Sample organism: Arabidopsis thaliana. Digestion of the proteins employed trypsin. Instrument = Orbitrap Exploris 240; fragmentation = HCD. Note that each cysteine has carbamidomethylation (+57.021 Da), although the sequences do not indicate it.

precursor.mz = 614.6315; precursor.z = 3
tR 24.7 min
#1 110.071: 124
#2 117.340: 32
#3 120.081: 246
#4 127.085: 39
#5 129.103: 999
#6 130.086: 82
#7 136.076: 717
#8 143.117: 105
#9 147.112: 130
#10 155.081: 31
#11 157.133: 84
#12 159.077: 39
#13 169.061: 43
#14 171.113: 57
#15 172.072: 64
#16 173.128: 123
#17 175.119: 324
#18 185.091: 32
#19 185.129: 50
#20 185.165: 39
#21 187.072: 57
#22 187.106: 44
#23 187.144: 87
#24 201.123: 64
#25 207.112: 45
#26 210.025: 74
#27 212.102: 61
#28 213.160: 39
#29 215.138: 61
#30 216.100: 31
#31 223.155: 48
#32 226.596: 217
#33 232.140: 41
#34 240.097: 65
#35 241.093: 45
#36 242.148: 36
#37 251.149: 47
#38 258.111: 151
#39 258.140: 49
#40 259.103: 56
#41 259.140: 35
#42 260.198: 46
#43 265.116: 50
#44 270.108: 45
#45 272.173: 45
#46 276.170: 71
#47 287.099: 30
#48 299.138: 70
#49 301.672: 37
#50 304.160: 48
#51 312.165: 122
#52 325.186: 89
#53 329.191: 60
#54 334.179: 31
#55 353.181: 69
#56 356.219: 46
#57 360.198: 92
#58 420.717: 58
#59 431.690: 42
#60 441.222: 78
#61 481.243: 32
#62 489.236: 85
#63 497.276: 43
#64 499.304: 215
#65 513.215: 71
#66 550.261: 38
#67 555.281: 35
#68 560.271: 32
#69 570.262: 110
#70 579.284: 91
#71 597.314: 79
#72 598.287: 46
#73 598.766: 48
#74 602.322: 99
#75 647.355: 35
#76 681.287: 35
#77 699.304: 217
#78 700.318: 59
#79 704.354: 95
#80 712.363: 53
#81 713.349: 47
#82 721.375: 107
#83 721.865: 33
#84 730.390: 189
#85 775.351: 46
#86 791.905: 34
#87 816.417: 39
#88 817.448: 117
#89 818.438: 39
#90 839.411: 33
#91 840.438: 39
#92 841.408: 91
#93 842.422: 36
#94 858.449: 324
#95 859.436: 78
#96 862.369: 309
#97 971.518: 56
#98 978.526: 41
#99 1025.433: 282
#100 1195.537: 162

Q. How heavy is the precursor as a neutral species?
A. From (m/z − 1.00728) × 3 we get 1840.873 Da.

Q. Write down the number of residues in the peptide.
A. 15 residues.

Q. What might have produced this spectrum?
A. FKGNSIGIYYEEHER (firm)

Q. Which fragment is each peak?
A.
- y1 +R, 175.119
- y2 +E, 304.160
- y3 +H, 441.222
- y4 +E, 570.262
- y5 +E, 699.304
- y6 +Y, 862.369
- y6^2, 431.690
- y7 +Y, 1025.433
- y7^2, 513.215
- y9 +GI, 1195.537
- b2 +FK, 276.170
- b6, 647.355
- b8 +GI, 817.448
- y5-H2O, 681.287
- y13-NH3^2, 775.351
- y14-NH3^2, 839.411
- b2-NH3, 259.140
- GNS-H2O internal, 241.093
- GNS internal, 259.103
- Imm-H, 110.071
- Imm-F, 120.081
- Imm-Y, 136.076